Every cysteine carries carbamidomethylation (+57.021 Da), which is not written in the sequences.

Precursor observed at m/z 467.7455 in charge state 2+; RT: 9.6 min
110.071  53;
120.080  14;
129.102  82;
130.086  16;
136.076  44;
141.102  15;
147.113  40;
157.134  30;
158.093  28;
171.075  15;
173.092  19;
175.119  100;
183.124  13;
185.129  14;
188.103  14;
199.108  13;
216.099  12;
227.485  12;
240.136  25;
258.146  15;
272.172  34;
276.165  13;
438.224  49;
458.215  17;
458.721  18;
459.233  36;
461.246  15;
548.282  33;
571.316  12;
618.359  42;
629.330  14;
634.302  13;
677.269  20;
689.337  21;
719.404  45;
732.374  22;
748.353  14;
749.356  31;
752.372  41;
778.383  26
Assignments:
175.119  y1
461.246  y5
548.282  y6
752.372  y8
183.124  b1
689.337  b7
158.093  y1-NH3
459.233  precursor-NH3++
216.099  internal SAG
120.080  immonium F
Best candidate: [Delta:H(2)C(2)]-RGFSAGSAR (prob. 0.85)
Modified residues: an acetaldehyde adduct on the N-terminus
Theoretical neutral mass: 933.4781 Da
Error: -1.7 ppm
Explained intensity: 29%
Observed mass: 933.476 Da

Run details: Derived from Bos taurus. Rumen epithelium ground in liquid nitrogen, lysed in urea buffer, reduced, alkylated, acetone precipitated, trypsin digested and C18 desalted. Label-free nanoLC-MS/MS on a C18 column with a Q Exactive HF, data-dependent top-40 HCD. Conditions of this sample: strain: Holstein; material: rumen epithelium. Protease for the digest: trypsin. The measurements used Q Exactive HF as the mass spectrometer and HCD for fragmentation.